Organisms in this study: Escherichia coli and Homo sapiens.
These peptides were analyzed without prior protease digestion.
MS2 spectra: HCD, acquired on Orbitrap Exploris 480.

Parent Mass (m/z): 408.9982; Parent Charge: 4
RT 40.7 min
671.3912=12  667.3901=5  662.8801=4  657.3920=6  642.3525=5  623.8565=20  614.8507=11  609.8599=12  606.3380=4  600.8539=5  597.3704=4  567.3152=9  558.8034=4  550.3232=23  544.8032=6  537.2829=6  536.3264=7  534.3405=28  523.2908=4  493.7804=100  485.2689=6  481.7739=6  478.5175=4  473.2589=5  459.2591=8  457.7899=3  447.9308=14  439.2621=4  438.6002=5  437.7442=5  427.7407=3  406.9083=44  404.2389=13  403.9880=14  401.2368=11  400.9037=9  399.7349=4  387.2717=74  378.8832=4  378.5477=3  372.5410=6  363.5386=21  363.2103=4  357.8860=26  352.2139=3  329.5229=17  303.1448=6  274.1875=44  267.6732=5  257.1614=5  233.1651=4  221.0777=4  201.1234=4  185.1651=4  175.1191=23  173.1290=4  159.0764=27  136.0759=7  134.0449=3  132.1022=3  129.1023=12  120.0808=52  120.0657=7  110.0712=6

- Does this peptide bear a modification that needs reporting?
  No modifications to list.

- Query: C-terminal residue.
  That is arginine (R).

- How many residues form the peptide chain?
  The peptide is 13 residues long.

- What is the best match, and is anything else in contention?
  YRPIRKGDIFLVR 99%

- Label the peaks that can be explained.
  120.0808 → imm. F
136.0759 → imm. Y
175.1191 → y1
257.1614 → y2-NH3
267.6732 → y4++
274.1875 → y2
303.1448 → b2-NH3
329.5229 → b8+++
387.2717 → y3
401.2368 → y7-H2O++
485.2689 → b8-NH3++
493.7804 → b8++
534.3405 → y4
550.3232 → b9++
614.8507 → b10-H2O++
623.8565 → b10++
667.3901 → internal PIRKGD
671.3912 → b11-H2O++

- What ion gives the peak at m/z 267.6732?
  What appears at m/z 267.6732 is y4++, namely the last 4 residues (FLVR), charge 2+.